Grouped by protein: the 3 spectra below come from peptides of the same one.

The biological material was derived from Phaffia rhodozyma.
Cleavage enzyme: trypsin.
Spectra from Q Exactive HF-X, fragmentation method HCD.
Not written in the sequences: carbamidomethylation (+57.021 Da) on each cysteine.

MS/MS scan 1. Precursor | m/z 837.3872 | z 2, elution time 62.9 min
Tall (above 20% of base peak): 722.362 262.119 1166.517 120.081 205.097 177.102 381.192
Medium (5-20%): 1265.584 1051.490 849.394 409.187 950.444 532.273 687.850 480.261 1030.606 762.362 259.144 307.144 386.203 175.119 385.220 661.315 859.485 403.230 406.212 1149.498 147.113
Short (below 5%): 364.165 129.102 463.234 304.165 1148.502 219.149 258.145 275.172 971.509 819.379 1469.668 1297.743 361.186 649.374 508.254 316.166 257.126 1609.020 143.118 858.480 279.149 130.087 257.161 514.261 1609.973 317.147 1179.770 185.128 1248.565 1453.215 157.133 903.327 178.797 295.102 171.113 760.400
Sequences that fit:
1. GFGFVDTTSTEEQQK (confidence 99%)
Peak labels:
- y1 +K, 147.113
- y2 +Q, 275.172
- y3 +Q, 403.230
- y4 +E, 532.273
- y5 +E, 661.315
- y6 +T, 762.362
- y7 +S, 849.394
- y8 +T, 950.444
- y9 +T, 1051.490
- y10 +D, 1166.517
- y11 +V, 1265.584
- y13 +GF, 1469.668
- b2 +GF, 205.097
- b3 +G, 262.119
- b4 +F, 409.187
- b5 +V, 508.254
- y1-H2O, 129.102
- y1-NH3, 130.087
- y2-H2O, 257.161
- y2-NH3, 258.145
- y3-H2O, 385.220
- y3-NH3, 386.203
- y4-H2O, 514.261
- y10-H2O, 1148.502
- y10-NH3, 1149.498
- y11-NH3, 1248.565
- a2, 177.102
- a4, 381.192
- a5, 480.261
- int(QQ), 257.126
- int(GFV), 304.165
- immonium F, 120.081

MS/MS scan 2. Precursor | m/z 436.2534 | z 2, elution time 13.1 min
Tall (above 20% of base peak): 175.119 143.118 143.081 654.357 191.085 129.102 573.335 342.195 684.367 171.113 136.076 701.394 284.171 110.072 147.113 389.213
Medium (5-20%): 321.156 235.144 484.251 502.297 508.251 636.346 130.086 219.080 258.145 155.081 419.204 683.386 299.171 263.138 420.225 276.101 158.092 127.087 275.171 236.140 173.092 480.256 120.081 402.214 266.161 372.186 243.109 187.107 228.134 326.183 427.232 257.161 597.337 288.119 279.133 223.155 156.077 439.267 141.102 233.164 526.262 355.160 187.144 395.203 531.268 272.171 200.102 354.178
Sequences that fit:
1. AVQALNQK (confidence 99%)
Peak labels:
- y1 +K, 147.113
- y2 +Q, 275.171
- y3 +N, 389.213
- y4 +L, 502.297
- y5 +A, 573.335
- y6 +Q, 701.394
- b2 +AV, 171.113
- b3 +Q, 299.171
- b6 +ALN, 597.337
- y1-H2O, 129.102
- y1-NH3, 130.086
- y2-H2O, 257.161
- y2-NH3, 258.145
- y3-NH3, 372.186
- y6-NH3, 684.367
- a2, 143.118
- int(QALN), 427.232

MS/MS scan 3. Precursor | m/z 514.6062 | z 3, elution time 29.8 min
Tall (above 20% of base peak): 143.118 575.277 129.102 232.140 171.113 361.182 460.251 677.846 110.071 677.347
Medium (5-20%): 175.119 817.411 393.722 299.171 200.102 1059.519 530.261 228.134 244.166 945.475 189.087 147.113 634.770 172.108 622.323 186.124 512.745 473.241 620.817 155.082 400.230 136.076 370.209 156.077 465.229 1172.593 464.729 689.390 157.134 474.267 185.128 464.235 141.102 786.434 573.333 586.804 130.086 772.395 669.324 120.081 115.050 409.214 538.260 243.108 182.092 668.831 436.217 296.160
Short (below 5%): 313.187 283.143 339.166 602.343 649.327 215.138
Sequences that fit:
1. AVQALNQK[GG]DVEGR (confidence 99%)
Peak labels:
- y1 +R, 175.119
- y2 +G, 232.140
- y3 +E, 361.182
- y4 +V, 460.251
- y5 +D, 575.277
- y6 +K[GG], 817.411
- y6^2+, 409.214
- y7 +Q, 945.475
- y7^2+, 473.241
- y8 +N, 1059.519
- y8^2+, 530.261
- y9 +L, 1172.593
- y9^2+, 586.804
- y10^2+ +A, 622.323
- b2 +AV, 171.113
- b3 +Q, 299.171
- b4 +A, 370.209
- y7-H2O^2+, 464.235
- y7-NH3^2+, 464.729
- y11-H2O^2+, 677.347
- a2, 143.118
- int(AL-CO), 157.134
- int(QA-CO), 172.108
- int(AL), 185.128
- int(QA), 200.102
- int(VQ), 228.134
- int(NQ), 243.108
- int(QAL), 313.187
- y7-NH3^2+ M+1, 465.229
- y11-H2O^2+ M+1, 677.846

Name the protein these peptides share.
FOG: RRM domain (A0A0F7SM49).

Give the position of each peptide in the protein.
AVQALNQK (91-98), AVQALNQKDVEGR (91-103), GFGFVDTTSTEEQQK (284-298).

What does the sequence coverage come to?
Of 341 residues, they cover 28 (8%).